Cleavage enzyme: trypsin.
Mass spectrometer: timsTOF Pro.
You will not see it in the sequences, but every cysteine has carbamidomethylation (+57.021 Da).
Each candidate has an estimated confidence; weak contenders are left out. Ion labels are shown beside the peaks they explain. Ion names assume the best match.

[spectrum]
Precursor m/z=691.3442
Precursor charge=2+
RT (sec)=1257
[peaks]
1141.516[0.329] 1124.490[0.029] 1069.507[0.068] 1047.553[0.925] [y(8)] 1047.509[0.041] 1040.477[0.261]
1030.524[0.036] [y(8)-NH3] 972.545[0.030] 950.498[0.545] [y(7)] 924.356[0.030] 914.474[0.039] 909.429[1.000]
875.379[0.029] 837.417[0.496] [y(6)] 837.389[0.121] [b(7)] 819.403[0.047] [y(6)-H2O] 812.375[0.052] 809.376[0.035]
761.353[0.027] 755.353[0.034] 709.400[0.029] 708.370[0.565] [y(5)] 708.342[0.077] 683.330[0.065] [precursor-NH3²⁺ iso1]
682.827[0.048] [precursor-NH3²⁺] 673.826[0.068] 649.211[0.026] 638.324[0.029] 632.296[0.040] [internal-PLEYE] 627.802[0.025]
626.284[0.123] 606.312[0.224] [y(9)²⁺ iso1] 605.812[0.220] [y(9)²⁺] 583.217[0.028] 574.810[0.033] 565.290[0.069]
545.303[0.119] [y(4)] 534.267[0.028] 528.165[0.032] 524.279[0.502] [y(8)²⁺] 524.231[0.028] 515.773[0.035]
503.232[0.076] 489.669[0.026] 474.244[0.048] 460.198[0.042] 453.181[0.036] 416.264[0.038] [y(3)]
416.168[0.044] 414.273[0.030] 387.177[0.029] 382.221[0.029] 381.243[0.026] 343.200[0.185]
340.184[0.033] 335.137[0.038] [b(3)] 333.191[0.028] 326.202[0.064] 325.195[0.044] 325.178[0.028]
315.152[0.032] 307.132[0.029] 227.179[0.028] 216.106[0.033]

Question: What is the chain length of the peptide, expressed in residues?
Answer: 11 residues.

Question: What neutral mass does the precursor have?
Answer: First m/z − 1.00728, then × 2: 1380.674 Da.

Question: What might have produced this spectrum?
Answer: GNYPLEYEQLR
Posterior probability: 0.99
Other possibilities: none found
Probable co-eluting peptide: IQTMPGYANTMR (2+), giving b(3) (343.200); b(4) (474.244); y(6) (755.353); y(7) (812.375); y(8) (909.429); y(9) (1040.477); y(10) (1141.516)